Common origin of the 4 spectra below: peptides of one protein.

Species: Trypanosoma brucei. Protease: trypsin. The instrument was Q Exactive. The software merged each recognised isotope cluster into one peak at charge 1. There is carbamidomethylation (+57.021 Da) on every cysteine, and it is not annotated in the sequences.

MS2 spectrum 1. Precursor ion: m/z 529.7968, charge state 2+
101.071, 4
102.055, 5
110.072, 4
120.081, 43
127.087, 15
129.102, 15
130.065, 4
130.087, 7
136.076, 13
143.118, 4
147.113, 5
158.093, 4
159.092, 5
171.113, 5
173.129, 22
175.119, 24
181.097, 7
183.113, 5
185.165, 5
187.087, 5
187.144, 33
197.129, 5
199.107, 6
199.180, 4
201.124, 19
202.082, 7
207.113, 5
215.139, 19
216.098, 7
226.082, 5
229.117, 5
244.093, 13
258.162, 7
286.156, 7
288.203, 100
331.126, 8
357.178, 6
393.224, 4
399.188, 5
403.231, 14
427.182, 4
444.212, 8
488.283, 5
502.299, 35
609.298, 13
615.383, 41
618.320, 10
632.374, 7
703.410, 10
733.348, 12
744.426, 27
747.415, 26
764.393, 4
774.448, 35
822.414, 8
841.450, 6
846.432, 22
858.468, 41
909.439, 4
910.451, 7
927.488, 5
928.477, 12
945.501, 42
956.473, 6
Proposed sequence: LSNEIVDLR (prob. 99%)
Fragment matches: imm. E (102.06), y1-NH3 (158.09), a2 (173.13), y1 (175.12), b2-H2O (183.11), b2 (201.12), internal-SN (202.08), internal-NE-CO (216.10), internal-NE-H2O (226.08), internal-DL (229.12), internal-NE (244.09), y2 (288.20), internal-SNE (331.13), internal-NEI (357.18), y3 (403.23), b4-NH3 (427.18), b4 (444.21), y4 (502.30), y5 (615.38), y6 (744.43), y7-NH3 (841.45), y7 (858.47), y8-H2O (927.49), y8-NH3 (928.48), y8 (945.50)

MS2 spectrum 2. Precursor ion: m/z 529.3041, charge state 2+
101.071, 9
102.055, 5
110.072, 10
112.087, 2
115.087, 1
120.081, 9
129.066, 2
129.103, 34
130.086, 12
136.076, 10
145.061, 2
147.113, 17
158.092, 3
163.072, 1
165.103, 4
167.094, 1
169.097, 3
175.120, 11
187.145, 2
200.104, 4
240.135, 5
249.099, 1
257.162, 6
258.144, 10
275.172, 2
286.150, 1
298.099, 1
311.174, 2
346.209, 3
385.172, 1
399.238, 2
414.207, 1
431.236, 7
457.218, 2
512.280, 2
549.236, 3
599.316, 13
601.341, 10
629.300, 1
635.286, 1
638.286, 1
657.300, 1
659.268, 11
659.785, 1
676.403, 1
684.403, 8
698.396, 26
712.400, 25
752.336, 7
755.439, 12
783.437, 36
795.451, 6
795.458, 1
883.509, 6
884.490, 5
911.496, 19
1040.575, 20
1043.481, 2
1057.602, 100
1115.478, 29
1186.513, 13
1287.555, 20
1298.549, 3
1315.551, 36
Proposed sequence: RLEEALAQK (prob. 99%)
Fragment matches: imm. Q (101.07), imm. E (102.06), imm. R-NH3 (112.09), y1-H2O (129.10), y1-NH3 (130.09), y1 (147.11), y2-H2O (257.16), y2-NH3 (258.14), y2 (275.17), y3 (346.21), b3 (399.24), b5 (599.32), a6 (684.40), b6 (712.40), a7 (755.44), b7 (783.44), b8 (911.50), parent (1057.60)

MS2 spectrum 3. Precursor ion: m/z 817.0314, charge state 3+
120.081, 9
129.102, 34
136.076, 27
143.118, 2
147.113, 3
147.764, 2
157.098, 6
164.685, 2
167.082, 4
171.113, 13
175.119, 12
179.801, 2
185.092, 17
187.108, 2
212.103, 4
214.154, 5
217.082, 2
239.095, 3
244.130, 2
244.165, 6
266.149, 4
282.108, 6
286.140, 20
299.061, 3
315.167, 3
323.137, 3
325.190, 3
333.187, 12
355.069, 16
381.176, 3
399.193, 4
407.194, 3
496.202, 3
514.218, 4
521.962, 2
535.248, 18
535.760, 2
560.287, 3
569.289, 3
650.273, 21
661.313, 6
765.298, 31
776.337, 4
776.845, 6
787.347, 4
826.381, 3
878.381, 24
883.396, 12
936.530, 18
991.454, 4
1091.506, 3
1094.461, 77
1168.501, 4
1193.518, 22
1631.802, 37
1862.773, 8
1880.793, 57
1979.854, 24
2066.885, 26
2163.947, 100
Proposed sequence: LGDPSVDDVDDKVSEIDDSDASR (prob. 99%)
Fragment matches: a2 (143.12), internal-PS-CO (157.10), internal-PS-H2O (167.08), b2 (171.11), y1 (175.12), internal-PS (185.09), internal-SV (187.11), internal-SE (217.08), internal-DK (244.13), b3 (286.14), y3 (333.19), y5 (535.25), b6 (569.29), y6 (650.27), y12²⁺ (661.31), y7 (765.30), y14²⁺ (776.34), y14²⁺+i (776.85), y8 (878.38), y16²⁺ (883.40), y10 (1094.46), y22²⁺ (1168.50), y11 (1193.52), y17-H2O (1862.77), y17 (1880.79), y18 (1979.85), y19 (2066.89), y20 (2163.95)

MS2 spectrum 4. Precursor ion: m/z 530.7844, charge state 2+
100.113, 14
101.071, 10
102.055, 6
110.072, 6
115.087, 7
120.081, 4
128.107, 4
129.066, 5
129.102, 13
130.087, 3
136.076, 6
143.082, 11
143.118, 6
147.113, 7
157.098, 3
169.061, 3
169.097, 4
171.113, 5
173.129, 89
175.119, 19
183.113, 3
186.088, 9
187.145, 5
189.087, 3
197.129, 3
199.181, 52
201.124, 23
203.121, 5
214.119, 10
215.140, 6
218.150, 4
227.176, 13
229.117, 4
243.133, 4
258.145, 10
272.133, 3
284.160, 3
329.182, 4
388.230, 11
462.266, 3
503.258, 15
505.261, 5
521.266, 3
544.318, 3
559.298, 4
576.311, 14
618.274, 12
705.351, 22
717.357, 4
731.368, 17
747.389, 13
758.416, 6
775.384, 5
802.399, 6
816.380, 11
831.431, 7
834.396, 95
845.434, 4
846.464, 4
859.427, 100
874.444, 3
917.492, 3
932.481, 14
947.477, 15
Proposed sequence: LIEENSSLR (prob. 99%)
Fragment matches: imm. E (102.06), y1 (175.12), a2 (199.18), b2 (227.18), y4 (462.27), y5 (576.31), y6 (705.35), y7-H2O (816.38), y7 (834.40), y8 (947.48)

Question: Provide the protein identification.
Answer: C2 domain-containing protein (Tb04.29M18.770, Q583I5).

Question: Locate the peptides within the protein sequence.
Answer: LIEENSSLR (104-112), LGDPSVDDVDDKVSEIDDSDASR (308-330), LSNEIVDLR (580-588), RLEEALAQK (636-644).

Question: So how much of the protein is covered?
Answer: 50 of 906 amino acid residues (6%).